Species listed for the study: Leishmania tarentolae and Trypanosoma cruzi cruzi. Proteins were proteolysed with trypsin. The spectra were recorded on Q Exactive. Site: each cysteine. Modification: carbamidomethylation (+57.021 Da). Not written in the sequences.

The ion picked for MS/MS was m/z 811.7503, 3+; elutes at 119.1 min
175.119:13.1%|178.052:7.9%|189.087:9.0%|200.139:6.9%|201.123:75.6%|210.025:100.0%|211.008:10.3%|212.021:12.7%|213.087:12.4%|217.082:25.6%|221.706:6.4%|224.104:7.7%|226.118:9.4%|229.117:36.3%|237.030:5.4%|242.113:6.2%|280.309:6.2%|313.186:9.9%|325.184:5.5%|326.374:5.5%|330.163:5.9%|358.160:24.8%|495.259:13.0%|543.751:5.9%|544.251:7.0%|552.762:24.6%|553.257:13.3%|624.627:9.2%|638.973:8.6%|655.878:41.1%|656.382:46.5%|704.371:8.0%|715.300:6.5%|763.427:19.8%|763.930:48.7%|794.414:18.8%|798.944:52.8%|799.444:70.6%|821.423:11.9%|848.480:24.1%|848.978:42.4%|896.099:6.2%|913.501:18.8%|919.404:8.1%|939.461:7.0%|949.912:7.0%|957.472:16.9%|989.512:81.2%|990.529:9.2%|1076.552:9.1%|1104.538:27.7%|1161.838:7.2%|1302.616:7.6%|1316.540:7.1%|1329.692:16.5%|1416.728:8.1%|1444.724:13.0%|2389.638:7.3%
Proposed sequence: RVTPPQDYFPSGVPASFAQVNR
Match confidence: strong, 90%
Formula: C110H165N31O32; Precursor error: +2.2 ppm; Intensity explained: 21%; Backbone bonds with an ion: 6 of 21; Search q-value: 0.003; Residues the ladder does not order: R1-D7, P10-V13, P14-A15, S16-N21
Identified fragments:
y1	175.119
y9(2+)	495.259
b7	794.414
y7	821.423
b8-H2O	939.461
b8	957.472
y9	989.512
a9	1076.552
b9	1104.538
y13	1329.692
a13	1416.728
b13	1444.724